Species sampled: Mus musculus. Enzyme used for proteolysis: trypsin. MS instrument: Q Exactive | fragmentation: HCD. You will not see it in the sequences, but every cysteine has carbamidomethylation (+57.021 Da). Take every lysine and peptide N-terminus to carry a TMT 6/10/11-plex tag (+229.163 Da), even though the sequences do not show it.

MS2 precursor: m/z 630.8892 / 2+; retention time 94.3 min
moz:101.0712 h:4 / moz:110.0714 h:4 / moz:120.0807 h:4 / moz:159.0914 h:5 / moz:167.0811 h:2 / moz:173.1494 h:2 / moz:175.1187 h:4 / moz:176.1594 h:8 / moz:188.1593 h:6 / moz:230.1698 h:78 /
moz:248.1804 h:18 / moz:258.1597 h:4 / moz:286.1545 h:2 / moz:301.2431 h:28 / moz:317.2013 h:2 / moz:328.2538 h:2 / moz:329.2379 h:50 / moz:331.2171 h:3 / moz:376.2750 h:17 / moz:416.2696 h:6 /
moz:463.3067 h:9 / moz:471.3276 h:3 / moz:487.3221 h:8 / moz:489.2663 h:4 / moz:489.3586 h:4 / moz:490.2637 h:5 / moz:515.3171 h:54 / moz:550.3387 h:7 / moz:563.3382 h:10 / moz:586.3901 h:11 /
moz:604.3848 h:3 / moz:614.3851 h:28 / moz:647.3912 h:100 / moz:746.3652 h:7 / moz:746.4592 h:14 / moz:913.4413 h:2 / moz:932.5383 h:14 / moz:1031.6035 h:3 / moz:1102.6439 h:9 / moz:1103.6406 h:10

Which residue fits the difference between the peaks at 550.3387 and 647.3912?
It works out to 97.0525, which fits proline (P) (residue mass 97.0528).

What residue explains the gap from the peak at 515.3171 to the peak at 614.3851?
Here the gap is 99.0680, a match for valine (V) with its residue mass of 99.0684.

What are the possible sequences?
VWVPSSK (prob. 0.99)

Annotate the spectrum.
376.2750 is y1 | 463.3067 is y2 | 550.3387 is y3 | 647.3912 is y4 | 746.4592 is y5 | 932.5383 is y6 | 329.2379 is b1 | 515.3171 is b2 | 614.3851 is b3 | 301.2431 is a1 | 487.3221 is a2 | 586.3901 is a3 | 258.1597 is internal-WV-CO | 286.1545 is internal-WV | 159.0914 is immonium W | 230.1698 is whole tag